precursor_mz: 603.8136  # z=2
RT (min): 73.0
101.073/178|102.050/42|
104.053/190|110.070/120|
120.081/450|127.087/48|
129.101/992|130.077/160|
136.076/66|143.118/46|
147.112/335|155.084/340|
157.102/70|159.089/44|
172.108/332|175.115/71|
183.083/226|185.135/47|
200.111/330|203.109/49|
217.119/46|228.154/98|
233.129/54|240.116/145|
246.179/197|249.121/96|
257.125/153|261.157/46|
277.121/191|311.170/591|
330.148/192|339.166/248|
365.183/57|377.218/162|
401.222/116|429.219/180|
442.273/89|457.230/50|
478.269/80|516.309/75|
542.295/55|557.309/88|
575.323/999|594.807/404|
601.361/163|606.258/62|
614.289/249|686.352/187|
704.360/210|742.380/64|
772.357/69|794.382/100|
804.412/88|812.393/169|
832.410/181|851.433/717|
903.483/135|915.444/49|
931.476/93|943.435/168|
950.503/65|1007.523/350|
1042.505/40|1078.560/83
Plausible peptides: {"QAGVFEPTMVK": "almost certain"}
PTMs: none | Calculated mass: 1205.6114 Da | Error: +1.0 ppm | Bonds covered: 10 of 10 | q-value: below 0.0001 | Source protein: T-complex protein 1 subunit alpha (TCP1, Q5ZMG9) | Position in protein: 503-513
Assigned peaks: {"M immonium": 104.053, "F immonium": 120.081, "y(1)-H2O": 129.101, "y(1)": 147.112, "a(2)": 172.108, "y(2)": 246.179, "b(3)": 257.125, "PTM internal": 330.148, "b(4)-NH3": 339.166, "y(3)": 377.218, "PTMV internal": 429.219, "y(4)": 478.269, "y(5)-H2O": 557.309, "y(5)": 575.323, "precursor-H2O 2+": 594.807, "b(6)-H2O": 614.289, "y(6)-H2O": 686.352, "y(6)": 704.360, "b(8)-H2O": 812.393, "y(7)": 851.433, "b(9)-H2O": 943.435, "y(8)": 950.503, "y(9)": 1007.523, "b(10)-H2O": 1042.505, "y(10)": 1078.560}

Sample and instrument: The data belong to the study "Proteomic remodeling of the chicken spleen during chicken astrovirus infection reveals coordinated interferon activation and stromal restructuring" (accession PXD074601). Material from Gallus gallus was analysed. Sample conditions: strain: specific-pathogen-free White Leghorn; material: spleen; time: 4 days post-infection. Peptides were generated by digestion with trypsin. Instrument used: Q Exactive.